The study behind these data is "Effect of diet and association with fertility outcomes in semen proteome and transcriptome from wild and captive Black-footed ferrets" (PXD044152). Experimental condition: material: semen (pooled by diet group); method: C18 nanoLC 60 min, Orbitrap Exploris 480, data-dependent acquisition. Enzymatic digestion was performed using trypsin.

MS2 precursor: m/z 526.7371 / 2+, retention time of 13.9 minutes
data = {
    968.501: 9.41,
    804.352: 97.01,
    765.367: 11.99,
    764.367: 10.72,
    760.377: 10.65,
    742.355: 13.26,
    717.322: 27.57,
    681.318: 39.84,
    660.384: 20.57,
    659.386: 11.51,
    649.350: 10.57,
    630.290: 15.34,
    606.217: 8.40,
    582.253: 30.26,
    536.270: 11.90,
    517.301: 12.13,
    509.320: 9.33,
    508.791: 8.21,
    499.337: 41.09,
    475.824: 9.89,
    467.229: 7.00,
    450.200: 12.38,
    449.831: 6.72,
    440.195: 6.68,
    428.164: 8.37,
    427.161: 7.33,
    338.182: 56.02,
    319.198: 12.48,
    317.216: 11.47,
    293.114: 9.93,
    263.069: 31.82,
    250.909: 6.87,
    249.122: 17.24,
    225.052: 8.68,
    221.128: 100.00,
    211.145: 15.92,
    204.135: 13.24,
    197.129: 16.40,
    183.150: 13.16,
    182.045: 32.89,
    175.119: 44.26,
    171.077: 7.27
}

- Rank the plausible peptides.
  TFSSYYER
Probability correct: 99%
Not ruled out: none close

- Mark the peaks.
  175.119 -> y1 | 467.229 -> y3 | 630.290 -> y4 | 717.322 -> y5 | 804.352 -> y6 | 249.122 -> b2 | 450.200 -> y3-NH3 | 221.128 -> a2

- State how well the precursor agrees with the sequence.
  The m/z should be 526.7378 in theory, so the error is -1.4 ppm.